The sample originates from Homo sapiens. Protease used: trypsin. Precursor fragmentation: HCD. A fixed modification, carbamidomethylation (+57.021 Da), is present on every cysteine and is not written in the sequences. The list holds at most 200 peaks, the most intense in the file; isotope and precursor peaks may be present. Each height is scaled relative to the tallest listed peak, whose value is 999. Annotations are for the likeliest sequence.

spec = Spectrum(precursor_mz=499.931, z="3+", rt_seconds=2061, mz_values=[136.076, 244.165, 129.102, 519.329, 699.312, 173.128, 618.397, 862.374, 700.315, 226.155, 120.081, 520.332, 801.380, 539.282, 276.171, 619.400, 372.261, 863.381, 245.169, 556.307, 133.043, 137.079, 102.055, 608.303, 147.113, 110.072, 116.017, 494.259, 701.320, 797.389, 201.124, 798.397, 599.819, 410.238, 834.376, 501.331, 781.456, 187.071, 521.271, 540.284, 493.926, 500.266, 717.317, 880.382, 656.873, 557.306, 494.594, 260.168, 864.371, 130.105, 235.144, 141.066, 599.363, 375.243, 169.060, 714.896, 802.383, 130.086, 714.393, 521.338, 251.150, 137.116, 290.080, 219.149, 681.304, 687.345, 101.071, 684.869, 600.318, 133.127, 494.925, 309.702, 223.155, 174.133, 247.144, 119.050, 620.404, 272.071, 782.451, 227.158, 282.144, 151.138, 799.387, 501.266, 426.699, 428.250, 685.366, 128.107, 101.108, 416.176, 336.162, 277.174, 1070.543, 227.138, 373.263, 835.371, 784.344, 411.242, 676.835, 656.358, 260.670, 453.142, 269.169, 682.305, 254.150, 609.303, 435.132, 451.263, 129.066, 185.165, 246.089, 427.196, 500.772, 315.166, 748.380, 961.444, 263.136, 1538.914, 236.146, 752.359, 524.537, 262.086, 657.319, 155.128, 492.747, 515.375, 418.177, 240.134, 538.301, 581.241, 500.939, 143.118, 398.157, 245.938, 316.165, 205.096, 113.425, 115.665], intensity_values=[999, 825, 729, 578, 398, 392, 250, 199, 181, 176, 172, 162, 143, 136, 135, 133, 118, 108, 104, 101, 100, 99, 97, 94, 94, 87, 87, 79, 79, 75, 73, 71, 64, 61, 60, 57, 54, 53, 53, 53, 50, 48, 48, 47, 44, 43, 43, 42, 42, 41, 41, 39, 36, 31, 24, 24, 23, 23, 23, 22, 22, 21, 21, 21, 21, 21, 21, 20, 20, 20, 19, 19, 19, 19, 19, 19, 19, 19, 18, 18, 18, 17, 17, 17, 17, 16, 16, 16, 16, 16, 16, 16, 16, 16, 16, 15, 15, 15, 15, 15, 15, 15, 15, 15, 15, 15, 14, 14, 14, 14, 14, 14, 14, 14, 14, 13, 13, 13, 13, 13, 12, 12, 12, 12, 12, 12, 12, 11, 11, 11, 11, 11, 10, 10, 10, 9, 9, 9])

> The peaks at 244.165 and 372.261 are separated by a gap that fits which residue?
The step is 128.096; lysine (K) has residue mass 128.095 and matches it.

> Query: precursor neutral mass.
It is 1496.771 Da, since (m/z − 1.00728) × 3 gives that value.

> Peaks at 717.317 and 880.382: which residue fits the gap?
The difference is 163.065, which corresponds to tyrosine (Y), residue mass 163.063.

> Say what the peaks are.
147.113 = y1 +K, 244.165 = y2 +P, 372.261 = y3 +K, 519.329 = y4 +F, 260.168 = y4²⁺, 618.397 = y5 +V, 309.702 = y5²⁺, 781.456 = y6 +Y, 1070.543 = y8 +EC, 599.819 = y9²⁺ +K, 656.358 = y10²⁺ +L, 684.869 = y11²⁺ +G, 187.071 = b2 +EG, 428.250 = b4 +LK, 717.317 = b6 +EC, 880.382 = b7 +Y, 129.102 = y1-H2O, 130.086 = y1-NH3, 226.155 = y2-H2O, 227.138 = y2-NH3, 169.060 = b2-H2O, 282.144 = b3-H2O, 410.238 = b4-H2O, 539.282 = b5-H2O, 699.312 = b6-H2O, 862.374 = b7-H2O, 961.444 = b8-H2O, 102.055 = a1, 493.926 = precursor-H2O³⁺, 494.259 = precursor-NH3³⁺, 219.149 = internal VF-CO, 235.144 = internal YV-CO, 247.144 = internal VF, 262.086 = internal EC-CO, 263.136 = internal YV, 272.071 = internal EC-H2O, 276.171 = internal FK, 290.080 = internal EC, 418.177 = internal KEC, 435.132 = internal ECY-H2O, 453.142 = internal ECY, 538.301 = internal YVFK, 581.241 = internal KECY, 101.108 = immonium K, 120.081 = immonium F, 133.043 = immonium C(cam), 136.076 = immonium Y, 130.105 = y1-H2O isotope, 137.079 = immonium Y isotope, 227.158 = y2-H2O isotope, 236.146 = internal YV-CO isotope, 245.169 = y2 isotope, 260.670 = y4²⁺ isotope, 277.174 = internal FK isotope, 373.263 = y3 isotope, 411.242 = b4-H2O isotope, 494.594 = precursor-NH3³⁺ isotope, 494.925 = precursor-NH3³⁺ 2nd isotope, 520.332 = y4 isotope, 521.338 = y4 2nd isotope, 540.284 = b5-H2O isotope, 600.318 = y9²⁺ isotope, 619.400 = y5 isotope, 620.404 = y5 2nd isotope, 685.366 = y11²⁺ isotope, 700.315 = b6-H2O isotope, 701.320 = b6-H2O 2nd isotope, 863.381 = b7-H2O isotope

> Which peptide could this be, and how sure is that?
1. EGLKECYVFKPK - 0.99